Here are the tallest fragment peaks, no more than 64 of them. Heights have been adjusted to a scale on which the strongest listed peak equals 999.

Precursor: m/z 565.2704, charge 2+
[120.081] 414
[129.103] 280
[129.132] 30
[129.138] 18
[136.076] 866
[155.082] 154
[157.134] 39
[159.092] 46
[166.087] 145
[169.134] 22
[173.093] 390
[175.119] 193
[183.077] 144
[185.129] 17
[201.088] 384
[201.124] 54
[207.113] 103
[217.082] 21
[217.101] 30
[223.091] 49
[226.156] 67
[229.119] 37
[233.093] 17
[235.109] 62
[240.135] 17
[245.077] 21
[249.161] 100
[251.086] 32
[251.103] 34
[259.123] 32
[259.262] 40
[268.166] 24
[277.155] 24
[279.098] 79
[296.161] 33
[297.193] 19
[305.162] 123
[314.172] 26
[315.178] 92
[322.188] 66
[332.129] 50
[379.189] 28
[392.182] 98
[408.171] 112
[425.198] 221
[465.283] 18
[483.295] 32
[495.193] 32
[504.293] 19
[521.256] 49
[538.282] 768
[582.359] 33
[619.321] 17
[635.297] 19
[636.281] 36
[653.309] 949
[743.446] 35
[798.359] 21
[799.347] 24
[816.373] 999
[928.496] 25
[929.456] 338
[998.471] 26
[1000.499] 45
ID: EALYDICFR
P(correct): 0.99
Modifications: none
Precursor mass error: -1.0 ppm
Explained intensity: 83%
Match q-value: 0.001
Neutral mass: 1128.526 Da
Order taken from the database: none
Interpreted peaks:
* 175.119 = y1
* 322.188 = y2
* 425.198 = y3
* 538.282 = y4
* 653.309 = y5
* 816.373 = y6
* 929.456 = y7
* 1000.499 = y8
* 201.088 = b2
* 314.172 = b3
* 305.162 = y2-NH3
* 408.171 = y3-NH3
* 521.256 = y4-NH3
* 635.297 = y5-H2O
* 636.281 = y5-NH3
* 798.359 = y6-H2O
* 799.347 = y6-NH3
* 183.077 = b2-H2O
* 296.161 = b3-H2O
* 173.093 = a2
* 157.134 = int. AL-CO
* 185.129 = int. AL
* 201.124 = int. DI-CO
* 217.101 = int. IC
* 223.091 = int. CF-CO
* 229.119 = int. DI
* 249.161 = int. LY-CO
* 251.086 = int. CF
* 251.103 = int. YD-CO
* 277.155 = int. LY
* 279.098 = int. YD
* 332.129 = int. DIC
* 392.182 = int. LYD
* 495.193 = int. YDIC
* 120.081 = imm(F)
* 136.076 = imm(Y)

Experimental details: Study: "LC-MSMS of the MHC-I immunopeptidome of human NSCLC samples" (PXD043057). Sample organism: Homo sapiens. Experimental condition: material: lung tumor tissue; clinical group: non-small cell lung carcinoma; extract: MHC class I immunoprecipitation (W6/32), eluted peptides. Measurement was carried out with no protease digestion. Mass spectrometer: orbitrap.